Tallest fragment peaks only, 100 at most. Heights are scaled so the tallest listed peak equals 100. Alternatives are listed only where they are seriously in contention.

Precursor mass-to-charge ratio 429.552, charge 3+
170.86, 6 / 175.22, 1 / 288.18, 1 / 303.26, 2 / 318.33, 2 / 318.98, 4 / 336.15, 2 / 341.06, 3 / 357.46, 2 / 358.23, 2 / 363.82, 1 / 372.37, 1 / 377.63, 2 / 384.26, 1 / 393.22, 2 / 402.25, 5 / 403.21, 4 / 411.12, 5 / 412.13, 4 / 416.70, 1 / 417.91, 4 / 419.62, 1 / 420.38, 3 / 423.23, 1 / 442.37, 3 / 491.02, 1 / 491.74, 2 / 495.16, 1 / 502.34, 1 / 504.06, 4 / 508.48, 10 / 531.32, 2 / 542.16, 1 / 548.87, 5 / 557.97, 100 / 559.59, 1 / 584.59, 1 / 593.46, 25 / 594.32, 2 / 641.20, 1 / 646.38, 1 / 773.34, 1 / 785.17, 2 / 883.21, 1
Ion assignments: 411.12 [b4-NH3]
Leading candidate: IQADNENVDIR
Certainty: very likely, 90%
Chemical formula: C52H87N17O21
Calculated monoisotopic mass: 1285.6262 Da
Share of listed intensity explained: 2%
Protein match: Translation initiation factor IF-2 (infB, A0A2T5IKA0)
Protein positions: 686-696
Species: Trichococcus patagoniensis
Neutral mass: 1285.634 Da

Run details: Organism of origin: Trichococcus patagoniensis. Recorded for this sample: strain: DSM 18806T; material: cells; treatment: growth at 0 °C; extract: French press lysate, in-gel tryptic digest; fraction: gel slice a. Protease: trypsin. Which instrument and fragmentation? LTQ Orbitrap and CID. Expect fragment mass errors of up to 0.5 m/z.